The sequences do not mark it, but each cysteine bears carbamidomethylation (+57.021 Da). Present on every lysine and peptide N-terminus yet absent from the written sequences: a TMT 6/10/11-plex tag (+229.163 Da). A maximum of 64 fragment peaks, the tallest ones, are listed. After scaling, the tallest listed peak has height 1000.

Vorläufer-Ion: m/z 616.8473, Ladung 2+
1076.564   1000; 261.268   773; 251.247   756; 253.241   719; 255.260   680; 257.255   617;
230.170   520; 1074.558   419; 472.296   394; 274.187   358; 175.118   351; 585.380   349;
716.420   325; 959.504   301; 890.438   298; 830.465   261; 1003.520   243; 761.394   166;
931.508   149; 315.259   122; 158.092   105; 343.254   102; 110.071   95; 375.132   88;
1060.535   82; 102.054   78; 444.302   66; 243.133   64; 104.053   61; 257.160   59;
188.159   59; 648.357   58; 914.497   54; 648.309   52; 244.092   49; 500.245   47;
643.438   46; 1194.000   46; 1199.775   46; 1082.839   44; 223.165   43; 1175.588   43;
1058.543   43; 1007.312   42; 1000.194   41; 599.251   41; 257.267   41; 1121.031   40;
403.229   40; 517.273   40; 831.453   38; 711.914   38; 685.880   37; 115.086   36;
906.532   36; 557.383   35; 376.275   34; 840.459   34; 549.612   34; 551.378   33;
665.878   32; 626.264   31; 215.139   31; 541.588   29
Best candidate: IEIMNEVR (0.99)
Mods: only the fixed ones; Backbone bonds with an ion: 7 of 7; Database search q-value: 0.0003; Protein's organism: Mytilus galloprovincialis
Annotated peaks: 102.054 = E immonium; 104.053 = M immonium; 158.092 = y1-NH3; 175.118 = y1; 230.170 = whole tag; 257.160 = y2-NH3; 274.187 = y2; 315.259 = a1; 343.254 = b1; 375.132 = int MNE; 403.229 = y3; 444.302 = a2; 472.296 = b2; 500.245 = y4-NH3; 517.273 = y4; 557.383 = a3; 585.380 = b3; 648.309 = y5; 716.420 = b4; 761.394 = y6; 830.465 = b5; 890.438 = y7; 931.508 = a6; 959.504 = b6

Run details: The sample under study is from Mytilus galloprovincialis. Recorded for this sample: run type: fraction series; material: gills; mixed conditions: control, solvent control (acetone) and TDCPP 10 µg/L at 7 and 28 days; extract: high pH reversed-phase peptide fraction; fraction: fraction 4. Proteolysis: trypsin. The mass spectrometer was LTQ Orbitrap Elite.